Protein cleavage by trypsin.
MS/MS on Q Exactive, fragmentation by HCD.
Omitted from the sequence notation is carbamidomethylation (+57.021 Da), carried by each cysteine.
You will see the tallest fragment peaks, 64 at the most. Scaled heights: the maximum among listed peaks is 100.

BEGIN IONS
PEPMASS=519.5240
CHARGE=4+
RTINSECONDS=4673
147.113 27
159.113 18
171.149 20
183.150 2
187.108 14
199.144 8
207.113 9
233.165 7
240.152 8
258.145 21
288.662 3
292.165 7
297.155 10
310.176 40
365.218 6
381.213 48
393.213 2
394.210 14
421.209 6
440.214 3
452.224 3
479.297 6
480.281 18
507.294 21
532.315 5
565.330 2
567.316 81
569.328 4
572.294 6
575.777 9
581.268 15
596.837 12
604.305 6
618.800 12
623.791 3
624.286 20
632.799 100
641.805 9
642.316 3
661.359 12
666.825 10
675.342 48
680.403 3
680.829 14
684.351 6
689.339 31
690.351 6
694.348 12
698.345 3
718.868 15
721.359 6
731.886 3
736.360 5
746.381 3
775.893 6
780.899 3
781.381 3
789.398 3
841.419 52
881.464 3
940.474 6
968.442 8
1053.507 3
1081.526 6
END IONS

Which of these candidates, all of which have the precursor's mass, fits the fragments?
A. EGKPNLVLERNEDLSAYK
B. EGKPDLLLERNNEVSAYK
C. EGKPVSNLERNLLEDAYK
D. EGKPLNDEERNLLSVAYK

D fits best. b and y ions matched: 4 for A, 4 for B, 3 for C and 13 for D.

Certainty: confident, 99%
Ions assigned:
632.799	b11-H2O++
567.316	y5
381.213	y3
310.176	y2
689.339	b12-H2O++
147.113	y1
507.294	b5-H2O
258.145	int SVA
159.113	int SV-CO
480.281	y4
718.868	y12++
187.108	int SV
394.210	b4-H2O
596.837	y10++
661.359	y11++
297.155	b3-H2O
575.777	b10-H2O++
641.805	b11++
292.165	y2-H2O
775.893	y13++
421.209	int SVAY
532.315	y9++
736.360	b7-H2O
746.381	b13-NH3++
698.345	b12++
440.214	int PLND
680.403	y6
789.398	b14-H2O++